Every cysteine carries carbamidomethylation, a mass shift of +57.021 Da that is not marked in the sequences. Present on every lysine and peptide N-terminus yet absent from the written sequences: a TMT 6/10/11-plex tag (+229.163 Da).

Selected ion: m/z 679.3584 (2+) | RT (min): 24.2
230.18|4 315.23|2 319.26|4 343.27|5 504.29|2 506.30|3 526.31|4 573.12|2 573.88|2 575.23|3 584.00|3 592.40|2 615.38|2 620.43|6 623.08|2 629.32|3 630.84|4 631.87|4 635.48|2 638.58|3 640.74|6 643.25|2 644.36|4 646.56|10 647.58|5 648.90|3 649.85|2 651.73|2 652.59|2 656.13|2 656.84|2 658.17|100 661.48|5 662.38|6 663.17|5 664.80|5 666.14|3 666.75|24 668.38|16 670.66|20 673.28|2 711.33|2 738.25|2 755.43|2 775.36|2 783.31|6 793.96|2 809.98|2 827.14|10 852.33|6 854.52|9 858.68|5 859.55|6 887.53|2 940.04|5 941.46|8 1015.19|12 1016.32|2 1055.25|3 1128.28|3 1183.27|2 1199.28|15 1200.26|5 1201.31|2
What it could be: {"LYNYASNQR": 0.99}
Calculated mass: 1356.6989 Da; Cleavages seen: 6 of 8; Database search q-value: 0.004; Measured neutral mass: 1356.702 Da; Cleavage: one end was not made by the enzyme; Order taken from the database: N7-R9
Ion assignments:
  315.23 a1
  343.27 b1
  506.30 b2
  575.23 y5
  620.43 b3
  670.66 precursor-H2O^2
  738.25 y6
  783.31 b4
  852.33 y7
  854.52 b5
  941.46 b6
  1015.19 y8
  1016.32 y8+i

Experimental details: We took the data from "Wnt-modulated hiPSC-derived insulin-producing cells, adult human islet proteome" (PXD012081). organism=Homo sapiens. Experimental condition: run type: fraction series; material: hiPSC-derived pancreatic endocrine cells and adult pancreatic islets (mixed in TMT pool); extract: basic pH reversed-phase peptide fraction. Proteins were subjected to digestion with trypsin. Tandem mass spectra were obtained on Orbitrap Fusion by means of CID fragmentation. Expect fragment mass errors of up to 0.5 m/z.